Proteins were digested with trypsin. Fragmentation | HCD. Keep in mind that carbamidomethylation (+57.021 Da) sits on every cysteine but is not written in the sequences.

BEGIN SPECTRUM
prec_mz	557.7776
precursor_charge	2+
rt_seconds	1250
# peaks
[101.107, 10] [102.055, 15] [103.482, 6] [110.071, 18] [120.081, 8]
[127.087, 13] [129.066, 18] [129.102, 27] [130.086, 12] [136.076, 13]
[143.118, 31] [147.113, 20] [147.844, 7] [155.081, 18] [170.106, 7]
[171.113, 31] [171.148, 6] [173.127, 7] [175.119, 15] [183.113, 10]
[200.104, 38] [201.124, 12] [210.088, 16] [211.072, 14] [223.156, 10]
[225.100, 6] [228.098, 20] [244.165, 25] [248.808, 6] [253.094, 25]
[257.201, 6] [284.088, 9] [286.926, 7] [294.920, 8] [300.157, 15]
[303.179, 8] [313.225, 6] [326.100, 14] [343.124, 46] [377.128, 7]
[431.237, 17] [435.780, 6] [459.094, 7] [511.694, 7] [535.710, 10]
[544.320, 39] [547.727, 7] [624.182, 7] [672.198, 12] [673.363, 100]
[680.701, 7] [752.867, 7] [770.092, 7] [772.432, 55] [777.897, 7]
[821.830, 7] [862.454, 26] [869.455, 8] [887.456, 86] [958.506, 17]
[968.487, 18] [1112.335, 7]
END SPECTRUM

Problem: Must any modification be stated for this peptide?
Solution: Yes, acetylation on the N-terminus.

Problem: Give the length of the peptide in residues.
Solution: Length: 9 residues.

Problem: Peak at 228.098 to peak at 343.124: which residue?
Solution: The observed gap, 115.026, agrees with the residue mass of aspartate (D), 115.027.

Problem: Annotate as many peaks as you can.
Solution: 175.119 y1 +R, 303.179 y2 +Q, 431.237 y3 +Q, 544.320 y4 +L, 673.363 y5 +E, 772.432 y6 +V, 887.456 y7 +D, 958.506 y8 +A, 228.098 b2 +(+42.01)-NA, 343.124 b3 +D, 869.455 y7-H2O, 210.088 b2-H2O, 211.072 b2-NH3, 326.100 b3-NH3, 129.066 a1, 200.104 a2, 102.055 Imm-E

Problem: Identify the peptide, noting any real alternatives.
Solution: (+42.01)-NADVELQQR
ID confidence: near certain, 99%

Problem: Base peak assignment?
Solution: The ion at m/z 673.363 is y5, corresponding to the last 5 residues (ELQQR), charge 1+.

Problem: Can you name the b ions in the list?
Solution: b2 and b3.

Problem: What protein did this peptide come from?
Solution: AP-2 complex subunit alpha-1 (AP2A1, O95782), residues 571 to 579 (shared; other genes: 1).